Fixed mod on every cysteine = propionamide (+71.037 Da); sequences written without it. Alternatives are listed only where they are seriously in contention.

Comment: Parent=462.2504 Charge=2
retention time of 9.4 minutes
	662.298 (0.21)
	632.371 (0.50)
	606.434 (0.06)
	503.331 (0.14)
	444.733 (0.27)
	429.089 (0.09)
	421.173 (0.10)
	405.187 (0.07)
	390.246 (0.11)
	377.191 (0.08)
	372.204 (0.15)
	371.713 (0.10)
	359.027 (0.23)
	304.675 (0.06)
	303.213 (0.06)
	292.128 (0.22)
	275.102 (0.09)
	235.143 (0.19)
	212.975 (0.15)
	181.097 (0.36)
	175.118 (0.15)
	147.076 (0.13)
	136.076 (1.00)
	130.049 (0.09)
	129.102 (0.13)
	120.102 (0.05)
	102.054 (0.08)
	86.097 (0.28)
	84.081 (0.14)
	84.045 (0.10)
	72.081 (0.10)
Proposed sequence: YQEISKR
Confidence in the match: confident, 99%
Mods: none
Calculated monoisotopic mass: 922.4872 Da
Precursor mass error: -1.1 ppm
Explained intensity: 59%
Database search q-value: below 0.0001
Protein: NADH dehydrogenase [ubiquinone] 1 alpha subcomplex subunit 7 (NDUFA7, Q05752)
Protein's organism: Bos taurus
Measured neutral mass: 922.486 Da
Fragment matches: 84.045 immonium E-H2O | 84.081 immonium K-NH3 | 86.097 immonium L/I | 102.054 immonium E | 136.076 immonium Y | 175.118 y1 | 275.102 b2-NH3 | 292.128 b2 | 303.213 y2 | 371.713 y6-H2O^2+ | 372.204 y6-NH3^2+ | 390.246 y3 | 421.173 b3 | 503.331 y4 | 632.371 y5

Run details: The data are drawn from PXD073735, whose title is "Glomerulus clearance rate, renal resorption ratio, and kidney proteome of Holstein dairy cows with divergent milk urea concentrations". Sample origin: Bos taurus. The digesting enzyme was trypsin. Spectrometer: Q Exactive HF.